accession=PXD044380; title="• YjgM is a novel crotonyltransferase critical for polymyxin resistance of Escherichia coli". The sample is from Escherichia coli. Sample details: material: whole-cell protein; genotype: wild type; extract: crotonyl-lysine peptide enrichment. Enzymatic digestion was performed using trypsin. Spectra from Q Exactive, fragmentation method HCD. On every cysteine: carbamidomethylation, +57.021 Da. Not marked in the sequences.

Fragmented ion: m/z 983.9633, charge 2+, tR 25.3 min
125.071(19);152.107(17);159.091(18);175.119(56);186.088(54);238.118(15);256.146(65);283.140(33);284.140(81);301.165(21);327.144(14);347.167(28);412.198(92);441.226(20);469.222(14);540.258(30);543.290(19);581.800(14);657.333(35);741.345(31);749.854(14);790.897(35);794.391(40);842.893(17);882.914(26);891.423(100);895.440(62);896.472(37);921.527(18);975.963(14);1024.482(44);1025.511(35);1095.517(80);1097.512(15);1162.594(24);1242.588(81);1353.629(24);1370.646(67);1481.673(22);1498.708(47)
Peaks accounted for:
- 175.119: y1
- 347.167: y3
- 543.290: y4
- 657.333: y5
- 794.391: y6
- 895.440: y7
- 1024.482: y8
- 1095.517: y9
- 1242.588: y10
- 1370.646: y11
- 1498.708: y12
- 749.854: y12(2+)
- 842.893: y13(2+)
- 891.423: y14(2+)
- 186.088: b2
- 283.140: b3
- 469.222: b4
- 1353.629: y11-NH3
- 1481.673: y12-NH3
- 741.345: y12-NH3(2+)
- 882.914: y14-NH3(2+)
- 441.226: a4
- 256.146: int. PW-CO
- 284.140: int. PW
- 412.198: int. PWQ
- 540.258: int. PWQQ
- 159.091: immonium W
Assignment: ANPWQQFAETHNK(cr)GDR [almost certain, 99%]
Precursor mass error: +2.0 ppm
Matched intensity: 81%
Bonds covered: 13 of 15
Protein: Small ribosomal subunit protein bS1 (rpsA, P0AG69)
Position in protein: 351-366
Neutral mass: 1965.912 Da
Order taken from the database: A1-N2, G14-D15